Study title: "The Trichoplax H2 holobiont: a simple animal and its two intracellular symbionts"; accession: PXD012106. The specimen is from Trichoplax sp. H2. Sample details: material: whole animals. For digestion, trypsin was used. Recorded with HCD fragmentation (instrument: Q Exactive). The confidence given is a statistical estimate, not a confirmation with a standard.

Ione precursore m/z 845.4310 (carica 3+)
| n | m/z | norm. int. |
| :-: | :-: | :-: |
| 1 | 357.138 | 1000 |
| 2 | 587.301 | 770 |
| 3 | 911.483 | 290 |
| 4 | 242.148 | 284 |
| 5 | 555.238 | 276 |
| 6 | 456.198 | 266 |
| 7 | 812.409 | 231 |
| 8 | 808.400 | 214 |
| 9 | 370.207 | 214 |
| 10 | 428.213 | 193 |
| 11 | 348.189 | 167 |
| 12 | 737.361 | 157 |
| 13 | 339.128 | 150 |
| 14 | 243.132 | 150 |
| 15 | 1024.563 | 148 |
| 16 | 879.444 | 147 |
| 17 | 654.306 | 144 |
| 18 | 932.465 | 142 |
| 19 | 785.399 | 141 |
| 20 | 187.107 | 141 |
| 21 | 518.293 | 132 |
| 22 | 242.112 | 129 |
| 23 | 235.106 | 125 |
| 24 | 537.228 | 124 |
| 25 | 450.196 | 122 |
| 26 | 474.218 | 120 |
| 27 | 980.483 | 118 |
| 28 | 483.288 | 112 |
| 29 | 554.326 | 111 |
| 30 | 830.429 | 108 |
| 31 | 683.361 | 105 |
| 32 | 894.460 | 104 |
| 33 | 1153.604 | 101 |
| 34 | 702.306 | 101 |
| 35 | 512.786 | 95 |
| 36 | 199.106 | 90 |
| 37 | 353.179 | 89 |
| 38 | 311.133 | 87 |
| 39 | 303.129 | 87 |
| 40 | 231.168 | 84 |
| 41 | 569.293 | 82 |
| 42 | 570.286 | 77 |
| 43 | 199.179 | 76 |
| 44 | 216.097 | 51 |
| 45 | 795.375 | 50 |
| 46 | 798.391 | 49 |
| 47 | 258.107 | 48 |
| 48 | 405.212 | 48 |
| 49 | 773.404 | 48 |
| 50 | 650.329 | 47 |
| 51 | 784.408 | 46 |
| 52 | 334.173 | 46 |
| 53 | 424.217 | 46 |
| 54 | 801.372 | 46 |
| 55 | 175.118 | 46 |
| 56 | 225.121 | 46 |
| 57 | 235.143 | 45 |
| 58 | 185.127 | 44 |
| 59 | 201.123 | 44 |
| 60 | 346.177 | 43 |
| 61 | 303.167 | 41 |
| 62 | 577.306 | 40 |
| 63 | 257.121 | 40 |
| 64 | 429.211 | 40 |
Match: IQQLAEEVLEFSSQFPTPGSDVI - secure, 99%
Chemical formula: C114H176N26O39
Monoisotopic mass: 2533.2588 Da
Share of listed intensity explained: 56%
Bonds covered: 13 of 22
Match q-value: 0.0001
Protein match: Serine hydroxymethyltransferase (TRIADDRAFT_20682, B3RMG8)
Observed mass: 2533.271 Da
Residues whose order the peaks leave open: I1-Q2, F11-Q14, P16-T17, P18-D21, V22-I23
Peak identities: y2 = 231.17, y6 = 587.30, y8 = 785.40, y9 = 932.47, b2 = 242.15, b3 = 370.21, b4 = 483.29, b5 = 554.33, b6 = 683.36, b7 = 812.41, b8 = 911.48, b9 = 1024.56, b10 = 1153.60, y6-H2O = 569.29, b2-NH3 = 225.12, b3-NH3 = 353.18, b7-NH3 = 795.38, b8-NH3 = 894.46, int. PGS = 242.11, int. SSQ = 303.13, int. FPT = 346.18, int. PGSD = 357.14, int. FSSQ = 450.20, int. PTPGSD = 555.24